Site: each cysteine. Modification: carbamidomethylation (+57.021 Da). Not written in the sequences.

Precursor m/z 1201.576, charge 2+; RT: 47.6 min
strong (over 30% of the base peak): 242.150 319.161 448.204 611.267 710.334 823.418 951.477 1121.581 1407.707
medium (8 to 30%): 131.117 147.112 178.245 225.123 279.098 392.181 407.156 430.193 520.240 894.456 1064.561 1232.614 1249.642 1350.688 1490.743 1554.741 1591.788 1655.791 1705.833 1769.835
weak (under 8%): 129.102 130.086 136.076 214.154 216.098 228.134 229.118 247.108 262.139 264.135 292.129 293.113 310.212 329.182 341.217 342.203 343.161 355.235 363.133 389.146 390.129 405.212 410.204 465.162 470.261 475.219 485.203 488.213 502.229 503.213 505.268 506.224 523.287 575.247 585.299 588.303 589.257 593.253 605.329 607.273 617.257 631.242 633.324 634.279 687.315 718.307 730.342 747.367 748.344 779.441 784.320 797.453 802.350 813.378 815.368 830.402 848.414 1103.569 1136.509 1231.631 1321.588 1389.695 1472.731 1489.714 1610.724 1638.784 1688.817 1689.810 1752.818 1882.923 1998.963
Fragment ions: 147.112 y1 +K, 262.139 y2 +D, 319.161 y3 +G, 448.204 y4 +E, 611.267 y5 +Y, 710.334 y6 +V, 823.418 y7 +L, 894.456 y8 +A, 951.477 y9 +G, 1064.561 y10 +L, 1121.581 y11 +G, 1249.642 y12 +Q, 1350.688 y13 +T, 1407.707 y14 +G, 1554.741 y15 +M[Oxidation], 1655.791 y16 +T, 1769.835 y17 +N, 1882.923 y18 +L, 242.150 b2 +IQ, 405.212 b3 +Y, 520.240 b4 +D, 633.324 b5 +L, 747.367 b6 +N, 848.414 b7 +T, 129.102 y1-H2O, 130.086 y1-NH3, 430.193 y4-H2O, 593.253 y5-H2O, 1103.569 y11-H2O, 1231.631 y12-H2O, 1232.614 y12-NH3, 1389.695 y14-H2O, 1490.743 y15-CH4SO, 1591.788 y16-CH4SO, 1705.833 y17-CH4SO, 1752.818 y17-NH3, 225.123 b2-NH3, 502.229 b4-H2O, 503.213 b4-NH3, 730.342 b6-NH3, 830.402 b7-H2O, 214.154 a2, 605.329 a5, 216.098 internal NT, 228.134 internal LN, 229.118 internal DL, 264.135 internal QY-CO, 279.098 internal YD, 292.129 internal QY, 293.113 internal YE, 329.182 internal LNT, 341.217 internal GALV, 343.161 internal DLN, 355.235 internal LGAL, 363.133 internal NTM[Oxidation], 392.181 internal YDL, 407.156 internal QYD, 465.162 internal YEGD, 505.268 internal LVYE, 506.224 internal YDLN, 136.076 Y immonium
Call: IQYDLNTM[Oxidation]GTQGLGALVYEGDK
Confidence: near certain
Other possibilities: none
Formula: C104H164N26O37S
Theoretical neutral mass: 2401.1471 Da
Matched intensity: 85%
Cleavages seen: 20 of 21
Neutral mass: 2401.137 Da
Order not fixed by the main ion series: I1-Q2

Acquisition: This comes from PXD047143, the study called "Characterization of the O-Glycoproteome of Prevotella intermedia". Biological source: Prevotella intermedia ATCC 25611 = DSM 20706. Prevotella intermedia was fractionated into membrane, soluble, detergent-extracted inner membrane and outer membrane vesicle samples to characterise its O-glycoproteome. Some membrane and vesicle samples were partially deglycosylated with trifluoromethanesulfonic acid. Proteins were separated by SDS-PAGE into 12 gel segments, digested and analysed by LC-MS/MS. Conditions of this sample: strain: ATCC 25611. Proteolysis was carried out with trypsin. What were the spectra measured on? Orbitrap Fusion Lumos.